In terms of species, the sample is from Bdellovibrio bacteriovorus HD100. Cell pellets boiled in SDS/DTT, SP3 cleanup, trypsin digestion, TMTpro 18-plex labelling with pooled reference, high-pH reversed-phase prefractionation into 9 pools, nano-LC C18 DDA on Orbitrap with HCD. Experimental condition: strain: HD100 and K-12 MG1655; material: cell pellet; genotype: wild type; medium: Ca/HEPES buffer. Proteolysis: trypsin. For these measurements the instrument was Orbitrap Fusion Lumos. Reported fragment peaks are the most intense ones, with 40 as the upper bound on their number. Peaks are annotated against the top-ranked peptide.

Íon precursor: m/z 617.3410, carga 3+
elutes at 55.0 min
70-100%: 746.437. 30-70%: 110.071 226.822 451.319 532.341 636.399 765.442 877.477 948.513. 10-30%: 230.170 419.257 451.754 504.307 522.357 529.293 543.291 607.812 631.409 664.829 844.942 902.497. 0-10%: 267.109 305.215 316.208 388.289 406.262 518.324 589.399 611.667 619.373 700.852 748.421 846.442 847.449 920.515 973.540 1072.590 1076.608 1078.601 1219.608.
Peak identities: 451.319 y_1 | 522.357 y_2 | 636.399 y_3 | 765.442 y_4 | 902.497 y_5 | 451.754 y_5(2+) | 973.540 y_6 | 1219.608 y_8 | 419.257 b_1 | 532.341 b_2 | 631.409 b_3 | 746.437 b_4 | 877.477 b_5 | 948.513 b_6 | 543.291 b_7(2+) | 607.812 b_8(2+) | 664.829 b_9(2+) | 619.373 y_3-17 | 748.421 y_4-17 | 920.515 a_6 | 611.667 precursor-17(3+) | 267.109 int HE | 110.071 Imm-H | 305.215 cleaved tag
Leading candidate: (tmtpro)-NLVDMAHENAK(tmtpro)
Est. probability: 99%
Other candidates: none
Precursor mass error: -0.1 ppm
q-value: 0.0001
Species: Bdellovibrio bacteriovorus